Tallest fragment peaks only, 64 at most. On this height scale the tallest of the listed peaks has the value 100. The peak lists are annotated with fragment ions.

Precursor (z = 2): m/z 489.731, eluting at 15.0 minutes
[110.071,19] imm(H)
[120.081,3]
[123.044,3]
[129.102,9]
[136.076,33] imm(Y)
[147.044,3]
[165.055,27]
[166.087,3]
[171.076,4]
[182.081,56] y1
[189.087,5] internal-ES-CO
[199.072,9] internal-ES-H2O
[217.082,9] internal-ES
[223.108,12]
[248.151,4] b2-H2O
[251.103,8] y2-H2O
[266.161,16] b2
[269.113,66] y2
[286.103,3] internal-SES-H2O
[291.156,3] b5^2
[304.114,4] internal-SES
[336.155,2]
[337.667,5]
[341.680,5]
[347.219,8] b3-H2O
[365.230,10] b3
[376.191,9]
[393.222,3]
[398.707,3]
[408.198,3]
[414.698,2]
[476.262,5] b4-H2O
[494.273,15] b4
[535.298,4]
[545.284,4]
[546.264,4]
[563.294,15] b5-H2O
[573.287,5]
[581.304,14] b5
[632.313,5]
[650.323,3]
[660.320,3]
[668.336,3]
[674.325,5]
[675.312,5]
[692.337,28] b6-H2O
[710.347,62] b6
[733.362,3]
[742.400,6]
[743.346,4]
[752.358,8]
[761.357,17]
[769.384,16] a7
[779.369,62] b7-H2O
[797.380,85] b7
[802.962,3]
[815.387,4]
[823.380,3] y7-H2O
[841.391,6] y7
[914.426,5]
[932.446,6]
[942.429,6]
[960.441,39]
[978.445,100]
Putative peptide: HKVESESY
Certainty: confident, 99%
Mods: none; Formula: C42H63N11O16; Bonds covered: 7 of 7; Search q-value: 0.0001; Protein's organism: Homo sapiens; Neutral mass: 977.447 Da

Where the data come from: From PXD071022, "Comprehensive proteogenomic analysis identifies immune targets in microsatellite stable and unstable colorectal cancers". In terms of species, the sample is from Homo sapiens. Sample conditions: material: primary tumor tissue (colon); clinical group: colorectal adenocarcinoma; extract: HLA class I peptides (W6/32 immunoprecipitation). The analysis was done without digesting the sample with a protease. Data were collected on Orbitrap Ascend.